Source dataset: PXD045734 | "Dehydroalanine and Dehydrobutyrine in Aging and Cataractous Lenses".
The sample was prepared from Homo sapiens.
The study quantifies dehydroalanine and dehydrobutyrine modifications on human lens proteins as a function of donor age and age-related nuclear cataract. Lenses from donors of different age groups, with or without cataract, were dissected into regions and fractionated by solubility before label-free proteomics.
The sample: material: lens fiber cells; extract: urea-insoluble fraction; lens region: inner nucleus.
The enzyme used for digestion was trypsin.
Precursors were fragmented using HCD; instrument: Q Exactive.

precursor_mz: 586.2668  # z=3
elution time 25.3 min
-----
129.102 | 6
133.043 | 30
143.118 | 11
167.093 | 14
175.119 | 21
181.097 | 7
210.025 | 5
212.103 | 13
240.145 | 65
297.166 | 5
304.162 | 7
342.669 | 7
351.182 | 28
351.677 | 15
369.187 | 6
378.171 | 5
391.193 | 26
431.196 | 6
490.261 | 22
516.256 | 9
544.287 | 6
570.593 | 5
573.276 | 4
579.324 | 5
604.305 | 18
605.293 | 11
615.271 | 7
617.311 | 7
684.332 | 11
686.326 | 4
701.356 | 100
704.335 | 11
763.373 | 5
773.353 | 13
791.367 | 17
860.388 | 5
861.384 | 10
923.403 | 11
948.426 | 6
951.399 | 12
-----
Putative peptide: (cam)-RMEFTSSC(cam)PNVSER (low, 60%) or RME(cam)FTSSC(cam)PNVSER (very low, 5%) or RM(cam)EFTSSC(cam)PNVSER (very low, 5%)
The site of the modification is ambiguous.
Neutral mass: 1755.779 Da
What each peak is under the best match:
m/z 133.043: imm(C(cam))
m/z 175.119: y1
m/z 212.103: internal PN
m/z 304.162: y2
m/z 342.669: y6-NH3²⁺
m/z 351.182: y6²⁺
m/z 391.193: y3
m/z 431.196: y7²⁺
m/z 490.261: y4
m/z 604.305: y5
m/z 684.332: y6-NH3
m/z 701.356: y6
m/z 861.384: y7
m/z 948.426: y8